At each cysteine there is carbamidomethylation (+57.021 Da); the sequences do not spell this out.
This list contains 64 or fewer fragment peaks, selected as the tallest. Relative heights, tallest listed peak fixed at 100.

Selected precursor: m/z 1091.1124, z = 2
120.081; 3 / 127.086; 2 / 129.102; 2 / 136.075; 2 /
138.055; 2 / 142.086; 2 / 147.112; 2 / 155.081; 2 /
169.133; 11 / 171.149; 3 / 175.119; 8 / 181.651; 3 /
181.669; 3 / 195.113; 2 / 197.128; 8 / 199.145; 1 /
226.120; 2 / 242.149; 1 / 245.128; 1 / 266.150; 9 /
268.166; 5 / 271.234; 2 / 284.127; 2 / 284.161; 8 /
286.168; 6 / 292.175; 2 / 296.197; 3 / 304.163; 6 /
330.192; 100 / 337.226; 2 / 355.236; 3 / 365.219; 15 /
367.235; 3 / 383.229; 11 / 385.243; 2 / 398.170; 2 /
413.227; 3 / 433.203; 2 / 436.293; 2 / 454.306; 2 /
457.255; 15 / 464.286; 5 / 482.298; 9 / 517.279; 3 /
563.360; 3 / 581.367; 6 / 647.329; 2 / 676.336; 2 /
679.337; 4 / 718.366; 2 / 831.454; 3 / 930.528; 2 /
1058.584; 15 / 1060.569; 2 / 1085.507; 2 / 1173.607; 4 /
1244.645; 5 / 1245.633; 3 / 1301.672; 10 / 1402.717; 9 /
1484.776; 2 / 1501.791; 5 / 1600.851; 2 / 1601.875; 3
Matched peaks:
- y1 +R, 175.119
- y2 +E, 304.163
- y3 +E, 433.203
- y5 +TL, 647.329
- y6 +A, 718.366
- y7 +I, 831.454
- y8 +V, 930.528
- y10 +GA, 1058.584
- y11 +D, 1173.607
- y12 +A, 1244.645
- y13 +G, 1301.672
- y14 +T, 1402.717
- y15 +V, 1501.791
- y16 +V, 1600.851
- b2 +VV, 199.145
- b3 +P, 296.197
- b5 +VS, 482.298
- b6 +V, 581.367
- y15-NH3, 1484.776
- b5-H2O, 464.286
- b6-H2O, 563.360
- a2, 171.149
- a5, 454.306
- int. PVS-H2O, 266.150
- int. PVS, 284.161
- int. AVIA, 355.236
- int. VPVS, 383.229
- int. VSVV, 385.243
Sequence: VVPVSVVVTGADGAVIATLEER
Chance of being right: 0.90
Lower-ranked matches: VVPSVVVVTGADGAVIATLEER, 0.05
These differ by one swap of neighbours.
Mods: none; Molecular formula: C96H165N25O32; Bonds covered: 17 of 21; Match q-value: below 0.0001; Protein's organism: Mycobacterium tuberculosis; Neutral mass: 2180.210 Da; Residues the ladder does not order: V4-S5, G13-A14, T18-L19

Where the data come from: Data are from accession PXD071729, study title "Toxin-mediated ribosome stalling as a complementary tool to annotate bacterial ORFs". Taxonomy: Mycobacterium tuberculosis H37Rv. The peptides result from digestion with trypsin. Acquisition instrument: Orbitrap Eclipse.